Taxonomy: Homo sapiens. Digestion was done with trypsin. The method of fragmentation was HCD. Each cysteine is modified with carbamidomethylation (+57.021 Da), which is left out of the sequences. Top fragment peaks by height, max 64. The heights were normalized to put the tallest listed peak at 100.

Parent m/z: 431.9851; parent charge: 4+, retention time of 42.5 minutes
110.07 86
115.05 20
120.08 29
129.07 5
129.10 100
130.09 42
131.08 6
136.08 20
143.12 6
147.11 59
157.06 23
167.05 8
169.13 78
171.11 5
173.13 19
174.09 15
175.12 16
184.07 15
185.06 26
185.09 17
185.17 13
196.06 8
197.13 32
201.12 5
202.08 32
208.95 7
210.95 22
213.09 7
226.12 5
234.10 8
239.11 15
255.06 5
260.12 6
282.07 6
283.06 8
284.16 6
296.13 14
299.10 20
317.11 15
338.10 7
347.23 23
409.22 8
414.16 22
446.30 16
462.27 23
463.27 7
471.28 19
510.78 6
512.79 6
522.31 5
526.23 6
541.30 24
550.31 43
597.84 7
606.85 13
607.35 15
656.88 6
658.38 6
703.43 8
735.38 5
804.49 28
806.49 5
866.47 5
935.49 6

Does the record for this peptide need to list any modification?
No, there is none to report.

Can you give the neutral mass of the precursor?
1723.911 Da, found by subtracting 1.00728 from the m/z and multiplying the difference by 4.

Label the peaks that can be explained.
imm. H 110.07, y1-H2O+ 129.10, y1-NH3+ 130.09, int(IG-CO) 143.12, y1+ 147.11, int(PV-CO) 169.13, int(IG) 171.11, int(SL-CO) 173.13, a2+ 174.09, b2-H2O+ 184.07, b2-NH3+ 185.06, int(DP-CO) 185.09, int(PV) 197.13, int(SL) 201.12, b2+ 202.08, int(DP) 213.09, int(TH) 239.11, int(GTH) 296.13, b3-H2O+ 299.10, b3+ 317.11, y3+ 347.23, int(IGTH) 409.22, b4+ 414.16, y4+ 446.30, y8-H2O++ 462.27, y8++ 471.28, y9-H2O++ 512.79, y10-H2O++ 541.30, y10++ 550.31, y11-H2O++ 597.84, y11++ 606.85, y11++ isotope 607.35, y6+ 703.43, y7+ 804.49

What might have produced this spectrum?
NSDPVIGTHTEKVSLK
Assignment confidence: almost certain, 99%

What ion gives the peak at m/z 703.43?
mz=703.43; ion=y6+; description=the last 6 residues (EKVSLK), charge 1+